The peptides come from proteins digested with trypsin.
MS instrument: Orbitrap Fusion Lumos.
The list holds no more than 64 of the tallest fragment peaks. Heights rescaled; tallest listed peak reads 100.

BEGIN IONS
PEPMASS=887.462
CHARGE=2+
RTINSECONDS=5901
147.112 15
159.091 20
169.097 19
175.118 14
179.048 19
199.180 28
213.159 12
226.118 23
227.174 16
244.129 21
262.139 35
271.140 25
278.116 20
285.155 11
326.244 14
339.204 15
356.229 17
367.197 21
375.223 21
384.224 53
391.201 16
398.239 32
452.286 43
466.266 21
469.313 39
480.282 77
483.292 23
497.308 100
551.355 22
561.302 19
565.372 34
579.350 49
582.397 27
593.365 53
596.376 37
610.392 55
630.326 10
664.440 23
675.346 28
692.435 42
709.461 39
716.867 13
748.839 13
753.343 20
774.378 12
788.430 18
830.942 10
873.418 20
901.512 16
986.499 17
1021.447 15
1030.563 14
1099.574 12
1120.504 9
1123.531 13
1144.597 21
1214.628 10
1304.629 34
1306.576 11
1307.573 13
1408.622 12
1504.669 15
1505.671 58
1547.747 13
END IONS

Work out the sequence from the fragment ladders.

At charge 2+, a precursor m/z of 887.462 gives a neutral mass of 1772.909 Da.

With water plus a proton (19.018) as the starting point, the y ladder from the C-terminus reads:
y1 147.112: +128.094 = K
y2 262.139: +115.027 = D
y3 375.223: +113.084 = L/I
y4 561.302: +186.079 = W
y5 675.346: +114.044 = N
y6 788.430: +113.084 = L/I
y7 901.512: +113.082 = L/I
y8 1030.563: +129.051 = E
y9 1144.597: +114.034 = N
y10 1304.629: +160.032 = C(+57.02)
y12 1547.747: +243.118 = a gap that fits D + K, or G + W, or R + S (order open)
Spacing between the final y ion and MH+: 226.17 = possibly L/I + L/I

In the b series, reading runs from the N-terminus and begins at a proton (1.007):
b2 227.174: +226.167 = possibly L/I + L/I
b 630.326: +403.152 = a stretch of undetermined residues
b 873.418: +243.092 = a gap that fits D + Q, or E + N, or G + W (order open)
b 986.499: +113.081 = L/I
b 1099.574: +113.075 = L/I

The steps fix [226.167 Da][243.118 Da]C[Carbamidomethyl]NELLNWLDK, where a mass stands for residues that they leave open. L = Leu or Ile.

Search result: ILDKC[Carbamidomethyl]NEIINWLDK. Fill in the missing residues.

The gap of 226.167 is IL, calculated 226.168.
The gap of 243.118 is DK, calculated 243.122.
The whole peptide comes to 1772.913 Da, against 1772.909 measured.

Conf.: 99%
Labelled peaks: 147.112 y1; 159.091 W immonium; 199.180 a2; 227.174 b2; 244.129 y2-H2O; 262.139 y2; 375.223 y3; 452.286 b4-H2O; 561.302 y4; 630.326 b5; 675.346 y5; 716.867 y11²⁺; 774.378 y12²⁺; 788.430 y6; 873.418 b7; 901.512 y7; 986.499 b8; 1030.563 y8; 1099.574 b9; 1144.597 y9; 1304.629 y10; 1547.747 y12